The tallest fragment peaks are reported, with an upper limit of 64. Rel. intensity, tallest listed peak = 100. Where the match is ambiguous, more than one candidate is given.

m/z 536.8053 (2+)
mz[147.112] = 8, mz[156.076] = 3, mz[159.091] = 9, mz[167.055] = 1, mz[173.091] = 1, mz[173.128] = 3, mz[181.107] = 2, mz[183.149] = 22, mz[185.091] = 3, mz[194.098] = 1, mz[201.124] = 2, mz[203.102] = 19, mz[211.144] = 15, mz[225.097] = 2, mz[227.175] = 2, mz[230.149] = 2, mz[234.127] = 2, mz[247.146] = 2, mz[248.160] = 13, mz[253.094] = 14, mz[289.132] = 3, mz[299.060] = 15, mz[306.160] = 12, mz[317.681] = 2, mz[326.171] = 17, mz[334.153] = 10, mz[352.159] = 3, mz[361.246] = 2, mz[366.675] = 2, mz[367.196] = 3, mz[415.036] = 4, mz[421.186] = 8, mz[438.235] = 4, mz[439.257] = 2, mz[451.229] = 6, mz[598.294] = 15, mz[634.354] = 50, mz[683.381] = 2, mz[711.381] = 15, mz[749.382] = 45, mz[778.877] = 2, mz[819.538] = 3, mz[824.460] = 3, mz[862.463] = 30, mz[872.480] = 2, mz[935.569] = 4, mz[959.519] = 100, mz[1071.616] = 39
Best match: IPLDPVAGYK
Probability correct: 0.99
Alternative assignments: none close
PTMs: none; Chemical formula: C51H81N11O14; Protein: Alpha-2-HS-glycoprotein (AHSG, P12763); Protein positions: 19-28; Species: Bos taurus; Observed mass: 1071.596 Da; Stretches of unproven order: P5-V6, G8-Y9
Assignments: y1 (147.11), a2 (183.15), b2 (211.14), y6++ (317.68), int(PLD) (326.17), y3 (367.20), y4 (438.24), b4 (439.26), y6 (634.35), y7 (749.38), y8 (862.46), y9 (959.52)

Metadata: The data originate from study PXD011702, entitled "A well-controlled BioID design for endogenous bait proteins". Material from Homo sapiens was analysed. Sample details: strain: HCT116; material: cells; treatment: doxorubicin and biotin; dose: doxorubicin 1 µM; biotin 50 µM; time: 24 h; medium: McCoy's 5A with dialyzed FBS; extract: streptavidin enrichment of biotinylated proteins. Proteolysis was carried out with trypsin. Mass spectrometer: Q Exactive. The software merged each recognised isotope cluster into one peak at charge 1.